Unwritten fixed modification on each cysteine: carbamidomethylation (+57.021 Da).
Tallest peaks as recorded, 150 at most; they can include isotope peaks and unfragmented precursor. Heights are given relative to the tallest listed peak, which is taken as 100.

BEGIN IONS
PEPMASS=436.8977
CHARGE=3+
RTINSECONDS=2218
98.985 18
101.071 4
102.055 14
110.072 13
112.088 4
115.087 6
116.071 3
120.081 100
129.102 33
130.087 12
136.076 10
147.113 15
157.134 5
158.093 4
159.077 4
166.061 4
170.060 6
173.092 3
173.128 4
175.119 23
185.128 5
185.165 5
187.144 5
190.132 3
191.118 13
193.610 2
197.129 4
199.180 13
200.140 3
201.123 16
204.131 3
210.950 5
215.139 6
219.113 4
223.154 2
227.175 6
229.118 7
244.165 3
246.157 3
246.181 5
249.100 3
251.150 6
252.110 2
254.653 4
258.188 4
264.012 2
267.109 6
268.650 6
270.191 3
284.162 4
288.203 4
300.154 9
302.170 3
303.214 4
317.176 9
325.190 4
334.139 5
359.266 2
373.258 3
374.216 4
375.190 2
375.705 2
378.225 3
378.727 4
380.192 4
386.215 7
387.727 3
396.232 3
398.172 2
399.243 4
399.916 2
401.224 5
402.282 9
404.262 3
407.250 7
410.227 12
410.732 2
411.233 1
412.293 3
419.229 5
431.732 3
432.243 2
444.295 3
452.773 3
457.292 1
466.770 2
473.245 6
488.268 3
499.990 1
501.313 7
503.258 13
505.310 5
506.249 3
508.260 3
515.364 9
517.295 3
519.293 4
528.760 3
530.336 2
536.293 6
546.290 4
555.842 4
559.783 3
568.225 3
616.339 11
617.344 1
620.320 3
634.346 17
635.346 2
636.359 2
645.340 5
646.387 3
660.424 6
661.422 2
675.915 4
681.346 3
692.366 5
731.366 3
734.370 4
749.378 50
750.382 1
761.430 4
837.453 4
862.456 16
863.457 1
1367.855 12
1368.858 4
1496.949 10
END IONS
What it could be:
1) FADLIDETTRK, high
Intensity explained: 39%
Backbone bonds with an ion: 9 of 10
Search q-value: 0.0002
Measured neutral mass: 1307.671 Da
Order not shown by the fragments: F1-A2
What each peak is: y1 (147.11) | y2 (303.21) | y3 (404.26) | y4 (505.31) | y5 (634.35) | y6 (749.38) | y6²⁺ (375.19) | y7 (862.46) | y7²⁺ (431.73) | b2 (219.11) | b3 (334.14) | y1-H2O (129.10) | y1-NH3 (130.09) | y5-H2O (616.34) | y6-H2O (731.37) | a2 (191.12) | internal-ADL (300.15) | imm. E (102.06) | imm. R-NH3 (112.09) | imm. F (120.08) | y5-H2O 13C (617.34) | y5 13C (635.35) | y6 13C (750.38) | y7 13C (863.46)
Apparently also in the isolation window: RIHELTSLIVK [z=3] - y2 (246.18) | b2 (270.19) | y3 (359.27) | b3 (407.25) | b4 (536.29) | y6 (660.42) | b7 (837.45)

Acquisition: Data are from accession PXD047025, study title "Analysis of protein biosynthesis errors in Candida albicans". Species: Candida albicans. Sample conditions: strain: T0; genotype: wild type; material: cells; medium: YPD; time: exponential phase (OD 1.0-1.5). Digestion protease: trypsin. Instrument = Q Exactive.